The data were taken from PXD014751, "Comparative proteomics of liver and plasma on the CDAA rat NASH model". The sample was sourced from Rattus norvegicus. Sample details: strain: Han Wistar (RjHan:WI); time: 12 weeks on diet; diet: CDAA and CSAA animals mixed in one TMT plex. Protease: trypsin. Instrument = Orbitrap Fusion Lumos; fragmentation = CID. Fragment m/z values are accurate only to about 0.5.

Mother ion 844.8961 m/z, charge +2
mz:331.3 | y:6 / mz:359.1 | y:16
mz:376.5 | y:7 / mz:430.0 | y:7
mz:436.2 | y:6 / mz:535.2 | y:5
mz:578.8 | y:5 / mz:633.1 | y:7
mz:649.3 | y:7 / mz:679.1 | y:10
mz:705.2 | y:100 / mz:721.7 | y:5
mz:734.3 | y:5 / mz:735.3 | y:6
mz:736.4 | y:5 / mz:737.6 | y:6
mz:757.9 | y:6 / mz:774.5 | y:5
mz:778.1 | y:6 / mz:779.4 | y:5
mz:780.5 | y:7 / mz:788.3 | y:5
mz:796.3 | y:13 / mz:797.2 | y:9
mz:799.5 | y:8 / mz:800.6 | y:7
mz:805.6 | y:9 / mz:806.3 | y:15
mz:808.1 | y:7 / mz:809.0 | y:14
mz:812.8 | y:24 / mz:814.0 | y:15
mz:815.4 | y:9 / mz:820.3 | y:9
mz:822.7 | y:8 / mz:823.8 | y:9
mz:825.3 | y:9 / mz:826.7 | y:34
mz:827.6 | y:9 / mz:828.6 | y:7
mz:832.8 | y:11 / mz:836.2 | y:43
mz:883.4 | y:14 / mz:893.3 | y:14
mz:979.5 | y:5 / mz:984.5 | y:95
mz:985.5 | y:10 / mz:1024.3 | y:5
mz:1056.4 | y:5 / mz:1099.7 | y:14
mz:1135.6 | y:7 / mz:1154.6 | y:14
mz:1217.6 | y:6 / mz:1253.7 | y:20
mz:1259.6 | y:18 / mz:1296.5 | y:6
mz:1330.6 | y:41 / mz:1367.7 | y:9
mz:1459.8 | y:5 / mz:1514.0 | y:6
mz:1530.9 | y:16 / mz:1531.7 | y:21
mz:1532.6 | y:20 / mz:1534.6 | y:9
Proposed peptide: (tmt)-EAC(cam)DTSFNVNFR
Conf.: secure, 99%
Calculated monoisotopic mass: 1687.7827 Da
Precursor mass error: -3.0 ppm
Intensity explained: 54%
Bond coverage: 10 of 11
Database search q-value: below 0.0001
Source protein: L-xylulose reductase (Dcxr, Q920P0)
Residues: 98-109
Species: Rattus norvegicus
Observed mass: 1687.778 Da
Order not fixed by the main ion series: F11-R12
Interpreted peaks:
| m/z | ion |
|---|---|
| 436.2 | y3+ |
| 535.2 | y4+ |
| 649.3 | y5+ |
| 796.3 | y6+ |
| 883.4 | y7+ |
| 984.5 | y8+ |
| 1099.7 | y9+ |
| 1259.6 | y10+ |
| 1330.6 | y11+ |
| 359.1 | b1+ |
| 705.2 | b4+ |
| 806.3 | b5+ |
| 893.3 | b6+ |
| 1154.6 | b8+ |
| 1253.7 | b9+ |
| 1367.7 | b10+ |
| 779.4 | y6-NH3+ |
| 788.3 | b5-H2O+ |
| 331.3 | a1+ |
| 836.2 | precursor-H2O++ |
| 985.5 | y8+ iso1 |